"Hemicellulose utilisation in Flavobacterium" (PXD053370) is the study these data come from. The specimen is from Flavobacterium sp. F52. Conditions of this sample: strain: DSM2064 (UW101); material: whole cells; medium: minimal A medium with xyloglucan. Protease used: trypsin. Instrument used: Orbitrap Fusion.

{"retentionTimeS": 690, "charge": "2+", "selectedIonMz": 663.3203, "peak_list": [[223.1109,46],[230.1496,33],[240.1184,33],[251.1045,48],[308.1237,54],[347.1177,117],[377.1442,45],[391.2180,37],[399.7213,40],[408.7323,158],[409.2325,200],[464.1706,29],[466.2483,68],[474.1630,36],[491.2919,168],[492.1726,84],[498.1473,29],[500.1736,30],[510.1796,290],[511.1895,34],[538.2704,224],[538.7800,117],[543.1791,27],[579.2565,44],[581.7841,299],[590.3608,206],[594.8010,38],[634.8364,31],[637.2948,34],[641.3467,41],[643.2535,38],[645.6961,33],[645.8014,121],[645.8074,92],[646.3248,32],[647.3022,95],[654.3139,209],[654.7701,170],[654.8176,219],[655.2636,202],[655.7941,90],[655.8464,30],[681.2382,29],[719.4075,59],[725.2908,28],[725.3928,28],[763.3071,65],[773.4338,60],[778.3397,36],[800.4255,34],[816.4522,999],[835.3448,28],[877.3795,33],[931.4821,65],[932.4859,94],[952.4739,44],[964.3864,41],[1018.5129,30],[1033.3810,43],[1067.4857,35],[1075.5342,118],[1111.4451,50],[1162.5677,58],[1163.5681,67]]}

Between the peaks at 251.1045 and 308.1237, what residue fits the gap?
The separation is 57.0192, consistent with glycine (G) at residue mass 57.0215.

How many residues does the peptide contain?
A total of 12 residues.

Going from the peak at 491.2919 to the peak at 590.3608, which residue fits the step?
The spacing of 99.0689 matches valine (V), whose residue mass is 99.0684.

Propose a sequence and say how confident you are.
1) YSGSDPEVSTKR	99%

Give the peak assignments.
{"y4": 491.2919, "y5": 590.3608, "y6": 719.4075, "y7": 816.4522, "y7++": 408.7323, "y8": 931.4821, "y8++": 466.2483, "y9": 1018.5129, "y10": 1075.5342, "y10++": 538.2704, "y11": 1162.5677, "y11++": 581.7841, "b2": 251.1045, "b3": 308.1237, "b5": 510.1796, "b8": 835.3448, "y7-H2O++": 399.7213, "b4-H2O": 377.1442, "b5-H2O": 492.1726, "precursor-H2O++": 654.3139, "int. TK": 230.1496, "int. SGSD": 347.1177, "precursor-H2O++ isotope": 654.8176, "y11 isotope": 1163.5681}

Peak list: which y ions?
y4, y5, y6, y7, y8, y9, y10 and y11.

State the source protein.
TonB-dependent Receptor Plug Domain protein (BB050_02337, A0AAC9D0M6, Flavobacterium anhuiense), residues 1042 to 1053; the same sequence is also encoded elsewhere (other genes: 1).

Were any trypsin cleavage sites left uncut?
No cut occurred after K11, so the count is 1.

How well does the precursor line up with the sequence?
Calculated m/z 663.3202 implies an error of +0.1 ppm.